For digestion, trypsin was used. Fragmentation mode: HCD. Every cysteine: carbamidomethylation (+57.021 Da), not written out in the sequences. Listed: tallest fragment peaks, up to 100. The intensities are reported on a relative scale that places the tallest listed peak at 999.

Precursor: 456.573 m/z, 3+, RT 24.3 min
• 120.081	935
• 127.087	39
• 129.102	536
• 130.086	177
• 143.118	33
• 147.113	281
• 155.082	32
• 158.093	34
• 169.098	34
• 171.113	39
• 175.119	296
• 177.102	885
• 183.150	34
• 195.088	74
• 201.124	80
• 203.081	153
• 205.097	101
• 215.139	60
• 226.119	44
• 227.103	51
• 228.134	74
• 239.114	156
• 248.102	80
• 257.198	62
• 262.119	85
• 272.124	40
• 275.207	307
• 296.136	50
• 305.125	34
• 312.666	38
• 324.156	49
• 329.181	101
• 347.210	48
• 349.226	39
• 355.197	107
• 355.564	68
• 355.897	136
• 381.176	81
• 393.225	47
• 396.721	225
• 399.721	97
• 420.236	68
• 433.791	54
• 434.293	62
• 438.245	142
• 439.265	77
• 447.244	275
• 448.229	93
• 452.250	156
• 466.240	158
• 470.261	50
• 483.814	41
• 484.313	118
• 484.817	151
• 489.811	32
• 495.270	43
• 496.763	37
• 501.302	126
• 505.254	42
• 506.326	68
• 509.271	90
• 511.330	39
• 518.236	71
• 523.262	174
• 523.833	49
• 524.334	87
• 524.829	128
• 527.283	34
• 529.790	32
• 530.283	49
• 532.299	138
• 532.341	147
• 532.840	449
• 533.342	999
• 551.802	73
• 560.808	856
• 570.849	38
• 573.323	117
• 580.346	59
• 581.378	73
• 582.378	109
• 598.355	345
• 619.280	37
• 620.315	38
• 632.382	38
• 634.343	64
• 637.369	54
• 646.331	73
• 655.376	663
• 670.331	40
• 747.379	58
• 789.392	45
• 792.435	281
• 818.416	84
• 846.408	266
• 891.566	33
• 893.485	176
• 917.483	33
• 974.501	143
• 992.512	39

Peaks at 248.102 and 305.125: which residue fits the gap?
Delta = 57.023; match: glycine (G) (residue mass 57.021).

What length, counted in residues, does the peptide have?
Its length is 13 residues.

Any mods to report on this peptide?
Yes, report carbamylation on the N-terminus.

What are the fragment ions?
147.113 = y1 | 275.207 = y2 | 501.302 = y4 | 598.355 = y5 | 655.376 = y6 | 792.435 = y7 | 396.721 = y7^2+ | 893.485 = y8 | 447.244 = y8^2+ | 532.299 = y10^2+ | 560.808 = y11^2+ | 634.343 = y12^2+ | 248.102 = b2 | 305.125 = b3 | 129.102 = y1-H2O | 130.086 = y1-NH3 | 257.198 = y2-H2O | 580.346 = y5-H2O | 637.369 = y6-H2O | 438.245 = y8-H2O^2+ | 495.270 = y9-NH3^2+ | 551.802 = y11-H2O^2+ | 228.134 = internal-GGI | 262.119 = internal-FGG | 296.136 = internal-THG | 324.156 = internal-PPE | 329.181 = internal-GGIT | 355.197 = internal-PEK | 381.176 = internal-GPPE | 452.250 = internal-PPEK | 120.081 = imm F

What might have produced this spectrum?
[+43.0058]-GFGGITHGPPEKK (very high, 99%)

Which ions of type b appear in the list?
b2 and b3.

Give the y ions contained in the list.
y1, y2, y4, y5, y6, y7, y8, y10, y11 and y12.

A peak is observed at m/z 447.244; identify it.
m/z 447.244, ion y8^2+, the last 8 residues (THGPPEKK), charge 2+.